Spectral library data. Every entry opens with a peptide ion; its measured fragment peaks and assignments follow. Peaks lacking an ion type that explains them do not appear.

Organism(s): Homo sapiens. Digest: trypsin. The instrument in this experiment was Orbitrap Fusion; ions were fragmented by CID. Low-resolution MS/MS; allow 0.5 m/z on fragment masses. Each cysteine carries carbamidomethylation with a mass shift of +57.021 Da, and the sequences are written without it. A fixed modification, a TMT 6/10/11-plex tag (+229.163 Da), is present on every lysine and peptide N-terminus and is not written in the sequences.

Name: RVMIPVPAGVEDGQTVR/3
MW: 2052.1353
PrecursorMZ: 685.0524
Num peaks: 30
357.18 5 y3-H2O
375.17 3 y3
414.00 52 b5 2+
463.48 70 b6 2+
512.07 17 b7 2+
547.48 25 b8 2+
560.34 36 y5
565.03 100 y11 2+
576.14 28 b9 2+
616.40 2 b3
625.69 24 b10 2+
675.26 12 y6
712.45 4 b4-NH3
729.38 14 b4
747.80 54 b12 2+
804.41 33 y7
805.48 12 y7 isotope
897.66 13 a6
903.43 6 y8
904.52 3 y8 isotope
925.59 68 b6
926.61 37 b6 isotope
942.49 7 y9-H2O
960.46 29 y9
961.43 15 y9 isotope
1031.52 12 y10
1032.57 7 y10 isotope
1128.62 43 y11
1129.63 27 y11 isotope
1150.81 3 b9
Posterior probability: 99%

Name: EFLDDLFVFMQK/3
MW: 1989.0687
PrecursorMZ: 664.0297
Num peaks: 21
318.36 20 y3 2+
376.16 64 y1
377.15 11 y1 isotope
391.81 10 y4 2+
441.26 8 y5 2+
487.24 8 y2-NH3
504.33 100 y2
505.30 24 y2 isotope
555.56 83 b7 2+
604.91 100 b8 2+
635.34 47 y3
658.28 15 parent-H2O 3+
677.45 24 y9-H2O 2+
678.26 56 b9 2+
744.21 82 b10 2+
782.47 40 y4
783.28 7 y4 isotope
1028.70 8 y6
1109.58 22 b7
1208.58 21 b8
1355.77 13 b9
Posterior probability: 99%

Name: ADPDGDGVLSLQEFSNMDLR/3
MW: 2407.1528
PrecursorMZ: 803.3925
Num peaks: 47
288.25 19 y2
403.13 22 y3
416.28 15 b2
478.84 31 b8 2+
534.21 16 y4
535.33 29 b9 2+
570.24 32 y9 2+ or b10-H2O 2+
578.90 18 b10 2+
626.54 52 b11-H2O 2+ or y10 2+
648.25 34 y5
649.31 9 y5 isotope
670.52 10 y11 2+
690.52 19 b12-H2O 2+
699.43 9 b12 2+
727.15 14 y12 2+
735.32 45 y6
736.51 13 y6 isotope
755.09 7 b13-H2O 2+
763.84 62 b13 2+
837.79 34 b14 2+
857.48 13 b7
858.56 6 b7 isotope
872.12 9 b15-H2O 2+
881.19 19 b15 2+
882.34 37 y7
938.21 6 b16 2+
956.50 42 b8
957.46 20 b8 isotope
1003.90 100 b17 2+
1011.49 30 y8
1012.50 16 y8 isotope
1060.95 9 b18 2+
1069.56 42 b9
1070.51 26 b9 isotope
1117.99 54 b19 2+
1122.45 6 y9-NH3
1138.55 11 b10-H2O
1139.52 33 y9
1140.54 19 y9 isotope
1156.58 15 b10
1157.58 8 b10 isotope
1269.67 25 b11
1270.64 13 b11 isotope
1339.62 7 y11
1340.62 6 y11 isotope
1397.69 9 b12
1398.72 6 b12 isotope
Posterior probability: 99%

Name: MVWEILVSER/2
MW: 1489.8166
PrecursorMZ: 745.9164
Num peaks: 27
333.15 20 a1
361.19 49 b1
374.15 14 y3-NH3
391.16 8 y3
432.19 10 a2
460.27 56 b2
473.12 6 y4-NH3
490.25 11 y4
603.27 17 y5
618.34 6 a3
646.30 22 b3
716.41 55 y6
717.54 9 y6 isotope
736.76 14 parent-H2O 2+
775.22 69 b4
845.32 23 y7
846.27 13 y7 isotope
860.54 7 a5
888.45 71 b5
1001.55 63 b6
1031.64 100 y8
1100.80 60 b7
1130.65 76 y9
1131.70 16 y9 isotope
1169.75 7 b8-H2O
1187.70 6 b8
1316.65 16 b9
Posterior probability: 99%

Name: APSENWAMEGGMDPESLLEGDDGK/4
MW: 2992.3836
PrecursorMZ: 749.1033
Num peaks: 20
301.15 12 b1
376.21 12 y1
433.26 47 y2
548.29 26 y3
549.25 8 y3 isotope
614.17 11 b4
663.45 27 y4
680.25 66 b11 2+
702.34 10 y5-H2O
720.43 65 y5
728.40 16 b5
846.81 100 y14 2+
849.32 29 y6
850.33 14 y6 isotope
914.43 14 b6
939.68 46 y16 2+
962.50 9 y7
985.43 36 b7
1005.30 24 y17 2+
1073.34 20 b18 2+
Posterior probability: 99%